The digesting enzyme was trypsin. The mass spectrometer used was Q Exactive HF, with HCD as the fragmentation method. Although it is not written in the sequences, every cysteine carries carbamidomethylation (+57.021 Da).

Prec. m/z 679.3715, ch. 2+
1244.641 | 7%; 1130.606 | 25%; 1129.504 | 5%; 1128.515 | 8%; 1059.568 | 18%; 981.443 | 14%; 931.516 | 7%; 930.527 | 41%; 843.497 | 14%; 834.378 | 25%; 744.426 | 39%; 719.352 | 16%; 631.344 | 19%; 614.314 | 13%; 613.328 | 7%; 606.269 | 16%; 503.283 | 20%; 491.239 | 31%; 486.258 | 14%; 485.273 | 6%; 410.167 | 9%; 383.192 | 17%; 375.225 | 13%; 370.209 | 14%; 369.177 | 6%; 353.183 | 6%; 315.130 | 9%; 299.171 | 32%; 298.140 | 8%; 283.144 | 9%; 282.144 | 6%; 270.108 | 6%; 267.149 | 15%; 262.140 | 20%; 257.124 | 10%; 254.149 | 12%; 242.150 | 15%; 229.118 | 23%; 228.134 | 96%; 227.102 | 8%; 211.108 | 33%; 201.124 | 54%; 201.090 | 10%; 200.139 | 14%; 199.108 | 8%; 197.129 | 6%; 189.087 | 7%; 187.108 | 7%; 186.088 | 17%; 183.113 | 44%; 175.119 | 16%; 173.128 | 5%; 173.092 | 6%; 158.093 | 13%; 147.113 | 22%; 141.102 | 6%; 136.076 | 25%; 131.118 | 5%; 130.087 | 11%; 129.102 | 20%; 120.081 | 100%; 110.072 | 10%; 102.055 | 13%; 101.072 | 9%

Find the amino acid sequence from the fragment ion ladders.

At charge 2+, a precursor m/z of 679.3715 gives a neutral mass of 1356.728 Da.

With water plus a proton (19.018) as the starting point, the y ladder from the C-terminus reads:
y1 147.113: +128.095 = K
y2 262.140: +115.027 = D
y3 375.225: +113.085 = L/I
y4 503.283: +128.058 = Q
y5 631.344: +128.061 = Q
y6 744.426: +113.082 = L/I
y7 843.497: +99.071 = V
y8 930.527: +87.030 = S
y9 1059.568: +129.041 = E
y10 1130.606: +71.038 = A
y11 1244.641: +114.035 = N
From the last y ion to the whole peptide (MH+): 113.09 = L/I

b ladder, starting at 1.007 for a proton, read from the N-terminus:
b2 228.134: +227.127 = a gap, perhaps A + R, or L/I + N, or Q + V
b3 299.171: +71.037 = A
b? 614.314: +315.143 = residues not identified by this step

Peptide matched to the spectrum: LNAESVLQQLDK, computed mass 1356.725 Da. Telling L from I takes more than these masses.

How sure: 99%
Fragment matches: b2 228.134 | LD-28 internal 201.124 | y8 930.527 | y6 744.426 | b2-17 211.108 | b3 299.171 | y10 1130.606 | LD internal 229.118 | y1 147.113 | y4 503.283 | y2 262.140 | y1-18 129.102 | y5 631.344 | y9 1059.568 | NA internal 186.088 | LQ internal 242.150 | a2 200.139 | y4-17 486.258 | LQQ internal 370.209 | y7 843.497 | y3 375.225 | NA-28 internal 158.093 | Imm-E 102.055 | b6 614.314 | y1-17 130.087 | QQ internal 257.124 | NAE internal 315.130 | Imm-Q 101.072 | SV internal 187.108 | y5-18 613.328 | y11 1244.641 | b3-17 282.144 | y4-18 485.273